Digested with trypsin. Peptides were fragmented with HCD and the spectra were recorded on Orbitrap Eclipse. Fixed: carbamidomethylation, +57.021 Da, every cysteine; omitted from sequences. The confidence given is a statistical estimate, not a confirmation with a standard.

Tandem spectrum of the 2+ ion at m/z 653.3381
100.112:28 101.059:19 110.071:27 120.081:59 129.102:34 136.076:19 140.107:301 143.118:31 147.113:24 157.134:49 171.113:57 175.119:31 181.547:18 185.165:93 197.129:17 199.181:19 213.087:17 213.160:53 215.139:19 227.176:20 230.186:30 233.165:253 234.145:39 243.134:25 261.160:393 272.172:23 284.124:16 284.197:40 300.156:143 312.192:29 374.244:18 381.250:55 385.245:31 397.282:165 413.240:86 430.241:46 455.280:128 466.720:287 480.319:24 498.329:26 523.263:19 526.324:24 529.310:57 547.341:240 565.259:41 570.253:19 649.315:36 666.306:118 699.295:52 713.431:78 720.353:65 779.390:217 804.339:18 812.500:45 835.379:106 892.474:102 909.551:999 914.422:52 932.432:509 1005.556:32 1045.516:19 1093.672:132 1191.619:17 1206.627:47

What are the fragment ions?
[(147.113, "y1 +K"), (234.145, "y2 +S"), (649.315, "y6"), (720.353, "y7 +A"), (835.379, "y8 +N(deam)"), (932.432, "y9 +P"), (466.720, "y9^2+"), (1045.516, "y10 +I"), (523.263, "y10^2+"), (261.160, "b2 +FL"), (374.244, "b3 +I"), (129.102, "y1-18"), (914.422, "y9-18"), (233.165, "a2"), (284.124, "internal-PN(deam)A"), (570.253, "internal-PN(deam)ASQA"), (120.081, "Imm-F")]

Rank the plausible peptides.
FLIPN(deam)ASQAESK
Confidence: 99%

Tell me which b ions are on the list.
b2 and b3.

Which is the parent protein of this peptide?
14-3-3 protein zeta/delta (YWHAZ, P63104, Homo sapiens), residues 104 to 115.

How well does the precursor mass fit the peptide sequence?
m/z (calc) = 653.3379; error = +0.3 ppm.

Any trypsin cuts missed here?
None present.